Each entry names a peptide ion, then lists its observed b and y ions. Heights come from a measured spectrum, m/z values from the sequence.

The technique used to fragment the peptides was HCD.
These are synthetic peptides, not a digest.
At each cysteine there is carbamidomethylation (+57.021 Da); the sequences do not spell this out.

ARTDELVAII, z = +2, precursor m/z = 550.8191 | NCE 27
132.102 : 0.08 [y1],
245.186 : 0.13 [y2],
316.223 : 0.01 [y3],
343.677 : 0.02 [b6(2+)],
393.211 : 0.19 [b7(2+)],
428.730 : 0.14 [b8(2+)],
444.220 : 0.01 [b4],
485.272 : 0.01 [b9(2+)],
573.263 : 0.03 [b5],
686.347 : 0.21 [b6],
785.415 : 0.31 [b7],
856.452 : 1.00 [b8],
969.536 : 0.19 [b9]

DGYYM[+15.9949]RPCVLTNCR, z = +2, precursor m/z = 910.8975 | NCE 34
175.119 : 1.00 [y1],
335.150 : 0.18 [y2],
336.119 : 0.72 [b3],
449.193 : 0.15 [y3],
499.182 : 0.08 [b4],
510.242 : 0.11 [y8(2+)],
550.240 : 0.11 [y4],
588.292 : 0.10 [y9(2+)],
663.324 : 0.16 [y5],
762.393 : 0.16 [y6]

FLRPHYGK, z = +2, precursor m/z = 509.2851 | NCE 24
147.113 : 0.19 [y1],
204.134 : 0.58 [y2],
261.160 : 0.07 [b2],
326.190 : 0.06 [b5(2+)],
367.198 : 0.66 [y3],
379.209 : 0.02 [y6(2+)],
407.722 : 0.19 [b6(2+)],
417.261 : 0.38 [b3],
435.751 : 0.08 [y7(2+)],
436.232 : 0.35 [b7(2+)],
601.309 : 0.32 [y5],
651.373 : 1.00 [b5],
757.410 : 0.22 [y6],
814.436 : 0.63 [b6],
871.457 : 0.39 [b7]

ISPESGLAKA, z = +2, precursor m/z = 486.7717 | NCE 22
201.123 : 0.18 [b2],
218.150 : 0.01 [y2],
289.187 : 0.01 [y3],
386.714 : 1.00 [y8(2+)],
427.219 : 0.01 [b4],
430.230 : 0.07 [y9(2+)],
442.248 : 0.01 [b9(2+)],
459.293 : 0.01 [y5],
514.251 : 0.01 [b5],
546.325 : 0.02 [y6],
675.367 : 0.01 [y7],
684.356 : 0.01 [b7],
755.393 : 0.01 [b8],
772.420 : 0.34 [y8],
859.452 : 0.05 [y9]

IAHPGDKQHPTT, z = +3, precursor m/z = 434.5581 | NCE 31
120.066 : 0.30 [y1],
185.128 : 0.19 [b2],
221.113 : 0.20 [y2],
318.166 : 0.82 [y3],
322.187 : 0.71 [b3],
356.193 : 0.02 [y6(2+)],
442.217 : 0.04 [y8(2+)],
455.225 : 0.12 [y4],
490.743 : 0.92 [y9(2+)],
492.754 : 0.17 [b9(2+)],
559.273 : 0.25 [y10(2+)],
583.283 : 0.04 [y5],
591.289 : 0.06 [b6],
591.804 : 0.02 [b11(2+)],
594.791 : 0.24 [y11(2+)],
711.378 : 0.08 [y6],
826.405 : 0.05 [y7],
883.427 : 0.17 [y8],
980.480 : 1.00 [y9]

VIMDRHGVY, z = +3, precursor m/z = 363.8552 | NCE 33
182.081 : 1.00 [y1],
213.160 : 0.15 [b2],
281.150 : 0.05 [y2],
373.683 : 0.03 [y6(2+)],
376.697 : 0.04 [b6(2+)],
405.208 : 0.14 [b7(2+)],
439.203 : 0.24 [y7(2+)],
475.230 : 0.16 [y4],
631.331 : 0.29 [y5],
746.358 : 0.78 [y6],
809.409 : 0.14 [b7],
877.398 : 1.00 [y7]

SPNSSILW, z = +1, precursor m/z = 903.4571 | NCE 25
185.092 : 0.05 [b2],
205.097 : 0.03 [y1],
299.135 : 0.24 [b3],
318.181 : 0.09 [y2],
386.167 : 0.29 [b4],
431.265 : 0.01 [y3],
473.199 : 0.41 [b5],
586.283 : 0.95 [b6],
605.329 : 0.03 [y5],
699.367 : 1.00 [b7],
719.372 : 0.03 [y6],
816.425 : 0.05 [y7]

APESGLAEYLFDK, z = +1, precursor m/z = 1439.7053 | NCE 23
685.356 : 0.41 [y5],
755.357 : 0.24 [b8],
885.435 : 0.19 [y7],
918.420 : 0.40 [b9],
1031.504 : 0.71 [b10],
1142.573 : 0.37 [y10],
1178.573 : 0.42 [b11],
1271.615 : 0.29 [y11],
1293.600 : 1.00 [b12]

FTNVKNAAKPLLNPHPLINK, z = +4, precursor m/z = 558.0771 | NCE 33
147.113 : 0.25 [y1],
244.166 : 0.07 [y4(2+)],
249.123 : 0.28 [b2],
261.156 : 0.38 [y2],
292.692 : 0.16 [y5(2+)],
361.221 : 0.06 [y6(2+)],
363.166 : 0.17 [b3],
374.240 : 0.15 [y3],
409.748 : 0.18 [y7(2+)],
419.256 : 0.26 [y11(3+)],
461.954 : 0.04 [y12(3+)],
462.235 : 0.14 [b4],
466.769 : 0.03 [y8(2+)],
471.273 : 0.04 [b13(3+)],
487.324 : 0.07 [y4],
523.311 : 0.14 [y9(2+)],
549.311 : 0.15 [b15(3+)],
579.853 : 0.07 [y10(2+)],
584.377 : 1.00 [y5],
590.025 : 0.18 [y16(3+)],
592.843 : 0.04 [b11(2+)],
619.356 : 0.09 [b17(3+)],
623.047 : 0.07 [y17(3+)],
628.380 : 0.72 [y11(2+)],
649.385 : 0.05 [b12(2+)],
657.051 : 0.05 [b18(3+)],
661.062 : 0.24 [y18(3+)],
692.427 : 0.08 [y12(2+)],
694.744 : 0.18 [y19(3+)],
695.065 : 0.31 [b19(3+)],
704.373 : 0.08 [b6],
706.406 : 0.17 [b13(2+)],
721.436 : 0.10 [y6],
754.933 : 0.08 [b14(2+)],
775.410 : 0.09 [b7],
818.488 : 0.35 [y7],
820.486 : 0.19 [y15(2+)],
823.462 : 0.10 [b15(2+)],
846.447 : 0.25 [b8],
932.531 : 0.11 [y8],
974.542 : 0.07 [b9],
1045.615 : 0.11 [y9],
1255.752 : 0.05 [y11]